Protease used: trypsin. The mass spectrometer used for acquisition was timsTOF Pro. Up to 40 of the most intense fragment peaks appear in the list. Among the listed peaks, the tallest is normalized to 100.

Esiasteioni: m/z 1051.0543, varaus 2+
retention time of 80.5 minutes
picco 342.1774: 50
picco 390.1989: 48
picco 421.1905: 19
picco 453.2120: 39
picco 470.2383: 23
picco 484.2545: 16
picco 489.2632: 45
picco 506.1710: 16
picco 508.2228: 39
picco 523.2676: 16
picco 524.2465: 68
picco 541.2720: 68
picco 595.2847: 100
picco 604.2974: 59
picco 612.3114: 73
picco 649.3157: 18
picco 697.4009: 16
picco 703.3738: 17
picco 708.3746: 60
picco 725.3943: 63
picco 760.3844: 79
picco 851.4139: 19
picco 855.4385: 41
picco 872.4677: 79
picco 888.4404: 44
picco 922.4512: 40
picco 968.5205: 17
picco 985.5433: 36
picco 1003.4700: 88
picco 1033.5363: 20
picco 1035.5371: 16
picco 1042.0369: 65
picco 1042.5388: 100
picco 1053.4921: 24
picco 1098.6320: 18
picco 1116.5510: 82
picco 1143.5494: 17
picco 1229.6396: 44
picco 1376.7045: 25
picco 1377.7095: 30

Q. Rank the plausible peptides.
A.
1. QNVQAALFLLDQGVDVNEK 99%

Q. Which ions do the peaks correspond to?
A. 1042.5388: precursor-NH3++, 595.2847: b6-NH3+, 1003.4700: y9+, 1116.5510: y10+, 760.3844: y7+, 872.4677: b8+, 612.3114: b6+, 524.2465: b5-NH3+, 541.2720: b5+, 1042.0369: precursor-H2O++, 725.3943: b7+, 708.3746: b7-NH3+, 604.2974: y5+, 342.1774: b3+, 390.1989: y3+, 489.2632: y4+, 888.4404: y8+, 1229.6396: y11+, 855.4385: b8-NH3+, 453.2120: b4-NH3+, 985.5433: b9+, 1377.7095: y12+ M+1, 1376.7045: y12+, 470.2383: b4+, 1098.6320: b10+, 968.5205: b9-NH3+, 523.2676: b5-H2O+, 697.4009: a7+
Probably co-isolated: C(cam)LFSPDMTLLATTSADGTAK (2+, m/z 1050.51): 421.1905: b3+, 508.2228: b4+, 649.3157: y7+, 851.4139: y9+, 922.4512: y10+, 1035.5371: y11+